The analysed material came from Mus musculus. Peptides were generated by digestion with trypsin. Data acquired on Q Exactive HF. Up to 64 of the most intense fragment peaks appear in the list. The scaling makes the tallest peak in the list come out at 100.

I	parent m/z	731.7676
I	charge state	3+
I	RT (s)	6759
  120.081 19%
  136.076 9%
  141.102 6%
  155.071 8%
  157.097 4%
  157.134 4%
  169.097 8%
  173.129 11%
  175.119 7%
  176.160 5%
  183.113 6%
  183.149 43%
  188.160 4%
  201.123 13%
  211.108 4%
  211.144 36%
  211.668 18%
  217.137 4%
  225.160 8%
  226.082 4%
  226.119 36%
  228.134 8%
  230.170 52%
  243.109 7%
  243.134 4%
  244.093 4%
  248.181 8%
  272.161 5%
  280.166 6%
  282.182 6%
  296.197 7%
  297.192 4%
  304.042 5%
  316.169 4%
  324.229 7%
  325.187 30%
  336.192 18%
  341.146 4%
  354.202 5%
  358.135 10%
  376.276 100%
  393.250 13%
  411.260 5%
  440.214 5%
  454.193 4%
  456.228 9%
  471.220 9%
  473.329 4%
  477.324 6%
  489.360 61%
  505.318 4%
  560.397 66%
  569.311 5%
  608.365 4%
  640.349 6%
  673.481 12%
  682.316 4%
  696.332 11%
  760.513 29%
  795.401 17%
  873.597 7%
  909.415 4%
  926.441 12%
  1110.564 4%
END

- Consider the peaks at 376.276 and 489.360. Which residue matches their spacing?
  Peak-to-peak difference 113.084; matches leucine or isoleucine (L/I), residue mass 113.084.

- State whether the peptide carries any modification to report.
  Yes, this peptide has a TMT 6/10/11-plex tag on K18.

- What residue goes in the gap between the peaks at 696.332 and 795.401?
  That is a gap of 99.069, so it matches valine (V) (residue mass 99.068).

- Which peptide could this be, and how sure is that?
  INQDPQVMLAPLISIALK[+229.1629]
Confidence in the match: 0.99
Competing matches: nothing close

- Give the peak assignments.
  internal AP-28 at 141.10, internal AP at 169.10, internal IS-28 at 173.13, internal IS-18 at 183.11, internal PL-28 at 183.15, internal IS at 201.12, b2-17 at 211.11, internal PL at 211.14, internal PQ at 226.12, b2 at 228.13, tag ion at 230.17, internal NQ at 243.11, internal QD at 244.09, internal SIA at 272.16, internal LAP at 282.18, internal MLA at 316.17, internal PLI at 324.23, internal PQV at 325.19, internal QDP at 341.15, internal NQD at 358.14, y1 at 376.28, internal PLIS at 411.26, internal DPQV at 440.21, b4-17 at 454.19, internal PQVM at 456.23, b4 at 471.22, y2 at 489.36, y3 at 560.40, internal PQVML at 569.31, internal PQVMLA at 640.35, y4 at 673.48, b6 at 696.33, y5 at 760.51, b7 at 795.40, y6 at 873.60, b8-17 at 909.42, b8 at 926.44, b10 at 1110.56

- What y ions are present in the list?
  y1, y2, y3, y4, y5 and y6.

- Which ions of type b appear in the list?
  b2, b4, b6, b7, b8 and b10.